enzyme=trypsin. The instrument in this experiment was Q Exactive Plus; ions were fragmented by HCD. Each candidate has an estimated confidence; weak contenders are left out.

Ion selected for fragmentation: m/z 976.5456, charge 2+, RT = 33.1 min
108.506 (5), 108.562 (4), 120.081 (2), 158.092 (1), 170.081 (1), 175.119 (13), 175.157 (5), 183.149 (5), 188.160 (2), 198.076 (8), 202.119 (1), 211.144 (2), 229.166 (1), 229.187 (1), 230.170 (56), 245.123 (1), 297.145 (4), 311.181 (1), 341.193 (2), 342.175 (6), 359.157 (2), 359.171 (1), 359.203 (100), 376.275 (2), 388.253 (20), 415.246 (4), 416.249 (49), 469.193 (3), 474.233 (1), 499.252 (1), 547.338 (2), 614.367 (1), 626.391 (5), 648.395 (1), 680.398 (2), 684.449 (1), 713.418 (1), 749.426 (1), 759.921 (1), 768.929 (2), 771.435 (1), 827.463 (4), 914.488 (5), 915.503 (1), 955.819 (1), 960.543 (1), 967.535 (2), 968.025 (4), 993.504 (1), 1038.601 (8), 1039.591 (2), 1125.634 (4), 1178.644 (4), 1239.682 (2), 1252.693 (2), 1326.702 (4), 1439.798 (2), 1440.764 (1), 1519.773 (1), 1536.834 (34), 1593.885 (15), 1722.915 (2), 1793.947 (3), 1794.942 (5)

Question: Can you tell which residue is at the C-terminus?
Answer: That is arginine (R).

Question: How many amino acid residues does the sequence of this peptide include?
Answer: It contains 16 residues.

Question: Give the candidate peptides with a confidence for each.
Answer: (+229.16)-WPISNSPLGALLDPSR
Probability correct: 99%

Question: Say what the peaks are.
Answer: 158.092 = y1-17, 175.119 = y1, 183.149 = int. PI-28, 211.144 = int. PI, 230.170 = tag ion, 245.123 = y2-17, 341.193 = y3-18, 342.175 = y3-17, 359.203 = y3, 388.253 = a1, 416.249 = b1, 474.233 = y4, 499.252 = int. PISNS, 626.391 = b3, 713.418 = b4, 759.921 = y15-18^2, 768.929 = y15^2, 771.435 = y7, 827.463 = b5, 914.488 = b6, 967.535 = p-18^2, 968.025 = p-17^2, 1038.601 = y10, 1125.634 = y11, 1239.682 = y12, 1252.693 = b10, 1326.702 = y13, 1439.798 = y14, 1536.834 = y15, 1593.885 = b13

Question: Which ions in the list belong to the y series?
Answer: y1, y3, y4, y7, y10, y11, y12, y13, y14 and y15.

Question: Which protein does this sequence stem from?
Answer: Outer membrane lipoprotein carrier protein LolA (D0Y83_04185, A0A5P6N989), residues 113 to 128; number of other genes with the same peptide: 1.

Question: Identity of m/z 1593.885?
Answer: For m/z 1593.885, the assignment is b13: the first 13 residues (WPISNSPLGALLD), charge 1+.